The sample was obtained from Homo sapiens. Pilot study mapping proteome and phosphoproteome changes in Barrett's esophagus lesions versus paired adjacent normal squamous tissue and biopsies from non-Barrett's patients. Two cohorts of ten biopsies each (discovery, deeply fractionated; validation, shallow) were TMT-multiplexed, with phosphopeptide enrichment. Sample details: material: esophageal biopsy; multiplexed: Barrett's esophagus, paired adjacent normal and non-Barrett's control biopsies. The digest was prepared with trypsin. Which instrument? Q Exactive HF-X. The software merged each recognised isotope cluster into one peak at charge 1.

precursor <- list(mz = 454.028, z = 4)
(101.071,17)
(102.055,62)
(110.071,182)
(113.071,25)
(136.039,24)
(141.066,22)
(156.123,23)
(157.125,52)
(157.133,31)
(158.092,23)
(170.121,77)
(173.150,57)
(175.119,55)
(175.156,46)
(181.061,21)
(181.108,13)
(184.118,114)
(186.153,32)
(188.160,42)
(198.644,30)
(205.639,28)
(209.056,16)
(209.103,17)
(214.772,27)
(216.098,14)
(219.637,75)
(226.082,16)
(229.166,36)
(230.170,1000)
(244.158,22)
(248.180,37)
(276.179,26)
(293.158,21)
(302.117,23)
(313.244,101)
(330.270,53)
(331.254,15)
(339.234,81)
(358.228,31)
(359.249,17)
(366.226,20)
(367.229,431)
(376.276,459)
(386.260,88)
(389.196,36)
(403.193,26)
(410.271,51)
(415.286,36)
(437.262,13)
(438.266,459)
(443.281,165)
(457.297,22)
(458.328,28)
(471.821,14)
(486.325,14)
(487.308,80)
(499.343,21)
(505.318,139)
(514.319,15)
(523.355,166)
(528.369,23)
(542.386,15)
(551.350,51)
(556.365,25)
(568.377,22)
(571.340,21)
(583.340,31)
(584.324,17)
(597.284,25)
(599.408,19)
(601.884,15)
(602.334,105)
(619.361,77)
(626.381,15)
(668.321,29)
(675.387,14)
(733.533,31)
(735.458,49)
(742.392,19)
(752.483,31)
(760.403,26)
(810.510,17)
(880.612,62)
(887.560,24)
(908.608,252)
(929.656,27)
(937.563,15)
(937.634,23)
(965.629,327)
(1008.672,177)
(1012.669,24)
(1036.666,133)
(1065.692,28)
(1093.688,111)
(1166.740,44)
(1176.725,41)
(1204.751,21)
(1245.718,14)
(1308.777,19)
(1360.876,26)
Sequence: [+229.1629]-HALK[+229.1629]GAGTNEK[+229.1629], 99%
PTMs: a TMT 6/10/11-plex tag on the N-terminus, a TMT 6/10/11-plex tag on K4 and a TMT 6/10/11-plex tag on K11
Formula: C71[13C]12H140N19[15N]3O22
Monoisotopic mass: 1812.0826 Da
Cleavages seen: 10 of 10
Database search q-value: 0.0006
Protein: Annexin A5 (ANXA5, P08758)
Protein's organism: Homo sapiens
Identified fragments: imm. E at 102.06 | imm. H at 110.07 | b(1)++ at 184.12 | internal TN at 216.10 | b(2)++ at 219.64 | intact tag at 230.17 | y(2)-H2O++ at 244.16 | b(3)++ at 276.18 | a(1) at 339.23 | y(1)-NH3 at 359.25 | b(1) at 367.23 | y(1) at 376.28 | a(2) at 410.27 | internal K[+229.1629]G at 415.29 | b(2) at 438.27 | internal K[+229.1629]GA at 486.33 | y(2)-H2O at 487.31 | y(2) at 505.32 | a(3) at 523.36 | internal LK[+229.1629]G at 528.37 | internal ALK[+229.1629] at 542.39 | b(3) at 551.35 | internal ALK[+229.1629]G at 599.41 | y(3)-NH3 at 602.33 | y(3) at 619.36 | y(5)-NH3 at 760.40 | a(4) at 880.61 | b(4) at 908.61 | a(5) at 937.63 | b(5) at 965.63 | a(6) at 1008.67 | b(6) at 1036.67 | a(7) at 1065.69 | b(7) at 1093.69 | b(8)-H2O at 1176.73 | y(8)-NH3 at 1245.72 | b(9) at 1308.78